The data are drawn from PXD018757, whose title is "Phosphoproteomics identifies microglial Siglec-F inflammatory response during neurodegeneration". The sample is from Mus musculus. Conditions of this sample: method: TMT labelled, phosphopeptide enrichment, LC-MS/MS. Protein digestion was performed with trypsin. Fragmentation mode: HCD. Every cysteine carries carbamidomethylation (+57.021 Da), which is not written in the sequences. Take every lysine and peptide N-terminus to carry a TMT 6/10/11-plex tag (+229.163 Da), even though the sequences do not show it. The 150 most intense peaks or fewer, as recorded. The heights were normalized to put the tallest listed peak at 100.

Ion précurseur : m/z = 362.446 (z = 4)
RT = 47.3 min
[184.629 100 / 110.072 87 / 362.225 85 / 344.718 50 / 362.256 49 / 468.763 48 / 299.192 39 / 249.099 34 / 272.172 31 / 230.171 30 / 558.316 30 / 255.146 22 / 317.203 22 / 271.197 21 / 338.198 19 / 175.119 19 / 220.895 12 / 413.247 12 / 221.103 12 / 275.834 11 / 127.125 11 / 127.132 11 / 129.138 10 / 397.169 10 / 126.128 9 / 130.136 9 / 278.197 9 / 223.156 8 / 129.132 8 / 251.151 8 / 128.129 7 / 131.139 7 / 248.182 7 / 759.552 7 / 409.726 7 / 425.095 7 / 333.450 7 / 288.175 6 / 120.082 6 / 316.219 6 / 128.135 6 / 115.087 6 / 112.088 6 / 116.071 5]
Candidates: {"S[+79.9663]PQHLFRPR": "99%"}
Modified residues: phosphorylation on S1
Calculated mass: 1445.7496 Da
Intensity explained: 50%
Cleavages seen: 6 of 8
Protein: Adenylate cyclase type 2 (Adcy2, Q80TL1)
Protein's organism: Mus musculus
Order not shown by the fragments: P2-Q3, F6-R7
Explained peaks: imm. H = 110.072 | imm. R-NH3 = 112.088 | imm. F = 120.082 | reporter = 126.128 | reporter = 127.125 | reporter = 127.132 | reporter = 128.129 | reporter = 128.135 | reporter = 129.132 | reporter = 129.138 | reporter = 130.136 | reporter = 131.139 | y1 = 175.119 | int HL-CO = 223.156 | tag ion = 230.171 | int HL = 251.151 | y2-NH3 = 255.146 | y2 = 272.172 | y6+++ = 275.834 | y4++ = 288.175 | y5++ = 344.718 | b1 = 397.169 | y6++ = 413.247 | y7-NH3++ = 468.763 | y4-NH3 = 558.316